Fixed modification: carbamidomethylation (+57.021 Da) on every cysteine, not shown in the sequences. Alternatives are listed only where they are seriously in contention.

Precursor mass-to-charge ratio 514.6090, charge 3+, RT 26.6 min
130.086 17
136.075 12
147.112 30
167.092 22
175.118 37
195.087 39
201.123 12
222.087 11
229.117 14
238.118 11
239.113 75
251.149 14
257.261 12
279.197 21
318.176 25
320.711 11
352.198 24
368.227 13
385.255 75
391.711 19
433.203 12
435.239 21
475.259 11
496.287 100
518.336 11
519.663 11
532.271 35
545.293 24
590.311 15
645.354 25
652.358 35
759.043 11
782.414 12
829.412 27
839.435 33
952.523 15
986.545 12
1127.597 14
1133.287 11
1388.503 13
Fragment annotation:
* 147.112 = y1 +K
* 318.176 = y3 +NG
* 433.203 = y4 +D
* 532.271 = y5 +V
* 645.354 = y6 +I
* 782.414 = y7 +H
* 391.711 = y7++
* 839.435 = y8 +G
* 952.523 = y9 +L
* 545.293 = y10++ +H
* 652.358 = y12++ +TL
* 239.113 = b2 +TH
* 352.198 = b6++
* 130.086 = y1-NH3
* 435.239 = b4-H2O
* 167.092 = internal GH-CO
* 195.087 = internal GH
* 251.149 = internal LH
Peptide: THTLHLGHIVDNGK (0.99)
Modifications: none
Formula: C67H108N22O20
Precursor mass error: -3.8 ppm
Share of listed intensity explained: 51%
Backbone bonds with an ion: 10 of 13
Species: Flavobacterium johnsoniae
Precursor neutral mass: 1540.805 Da

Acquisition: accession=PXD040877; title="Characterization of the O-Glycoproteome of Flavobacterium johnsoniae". The sample under study is from Flavobacterium johnsoniae UW101. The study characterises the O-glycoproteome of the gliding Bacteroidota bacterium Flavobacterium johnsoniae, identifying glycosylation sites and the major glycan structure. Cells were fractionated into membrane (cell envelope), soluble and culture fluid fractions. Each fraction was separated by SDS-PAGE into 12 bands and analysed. Conditions of this sample: strain: UW101; extract: SDS-PAGE gel bands, trypsin digest. Peptides were generated by digestion with trypsin. MS instrument: Orbitrap Fusion Lumos.